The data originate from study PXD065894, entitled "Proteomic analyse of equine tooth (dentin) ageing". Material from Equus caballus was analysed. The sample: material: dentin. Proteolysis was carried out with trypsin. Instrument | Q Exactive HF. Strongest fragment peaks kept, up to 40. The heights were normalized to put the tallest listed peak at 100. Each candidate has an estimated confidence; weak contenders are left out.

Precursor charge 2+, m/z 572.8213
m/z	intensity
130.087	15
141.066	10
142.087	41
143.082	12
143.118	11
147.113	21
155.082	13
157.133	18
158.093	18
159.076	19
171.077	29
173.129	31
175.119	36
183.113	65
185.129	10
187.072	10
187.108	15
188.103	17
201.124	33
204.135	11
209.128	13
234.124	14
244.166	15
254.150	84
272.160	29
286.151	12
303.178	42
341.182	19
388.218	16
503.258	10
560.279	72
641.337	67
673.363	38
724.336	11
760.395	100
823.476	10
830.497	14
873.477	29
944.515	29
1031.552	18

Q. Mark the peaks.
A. 175.119 -> y1, 303.178 -> y2, 503.258 -> y4, 560.279 -> y5, 673.363 -> y6, 760.395 -> y7, 873.477 -> y8, 944.515 -> y9, 1031.552 -> y10, 201.124 -> b2, 272.160 -> b3, 158.093 -> y1-NH3, 286.151 -> y2-NH3, 183.113 -> b2-H2O, 254.150 -> b3-H2O, 173.129 -> a2, 244.166 -> a3, 141.066 -> internal-SA-H2O, 157.133 -> internal-AL-CO, 159.076 -> internal-SA, 185.129 -> internal-AL

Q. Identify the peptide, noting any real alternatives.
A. LSALSLGAEQR, 99%

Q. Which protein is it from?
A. Pigment epithelium-derived factor (SERPINF1, Q95121, Bos taurus), residues 87 to 97; it is shared, with other genes numbering 2.